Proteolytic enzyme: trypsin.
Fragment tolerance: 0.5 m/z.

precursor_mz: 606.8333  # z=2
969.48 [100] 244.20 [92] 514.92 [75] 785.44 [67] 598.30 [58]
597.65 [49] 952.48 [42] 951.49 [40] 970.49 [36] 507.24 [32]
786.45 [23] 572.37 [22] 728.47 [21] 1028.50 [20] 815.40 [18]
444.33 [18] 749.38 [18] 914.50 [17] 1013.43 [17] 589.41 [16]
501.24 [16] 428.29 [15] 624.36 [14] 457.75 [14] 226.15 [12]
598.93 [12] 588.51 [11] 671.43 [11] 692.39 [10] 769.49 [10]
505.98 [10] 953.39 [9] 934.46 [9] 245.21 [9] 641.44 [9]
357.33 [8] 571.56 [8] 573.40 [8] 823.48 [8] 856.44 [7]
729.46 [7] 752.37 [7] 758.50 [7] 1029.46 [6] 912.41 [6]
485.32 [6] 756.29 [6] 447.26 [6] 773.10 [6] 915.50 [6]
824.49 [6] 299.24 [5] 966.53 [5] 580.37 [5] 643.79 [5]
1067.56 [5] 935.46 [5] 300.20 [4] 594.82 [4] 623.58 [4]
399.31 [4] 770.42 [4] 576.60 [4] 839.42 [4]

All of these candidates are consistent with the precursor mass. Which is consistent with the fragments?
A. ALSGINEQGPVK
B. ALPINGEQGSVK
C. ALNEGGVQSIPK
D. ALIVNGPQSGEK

Option C: ALNEGGVQSIPK. The number of matched b and y ions is 3 for A, 4 for B, 19 for C and 5 for D.

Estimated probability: 0.99
Fragment matches:
b10+: 969.48
y2+: 244.20
y10++: 514.92
y8+: 785.44
precursor-H2O++: 597.65
b10-NH3+: 952.48
b10-H2O+: 951.49
b10+ isotope: 970.49
y8+ isotope: 786.45
y5+: 572.37
y7+: 728.47
y10+: 1028.50
y4+: 444.33
y9+: 914.50
b4+: 428.29
b7-NH3+: 624.36
y9++: 457.75
y2-H2O+: 226.15
y6+: 671.43
b8+: 769.49
y10-H2O++: 505.98
b10-NH3+ isotope: 953.39
b7+: 641.44
y3+: 357.33
y11++: 571.56
y5+ isotope: 573.40
b9+: 856.44
y7+ isotope: 729.46
b8-NH3+: 752.37
y10+ isotope: 1029.46
b5+: 485.32
y9+ isotope: 915.50
b3+: 299.24
b8+ isotope: 770.42
b9-NH3+: 839.42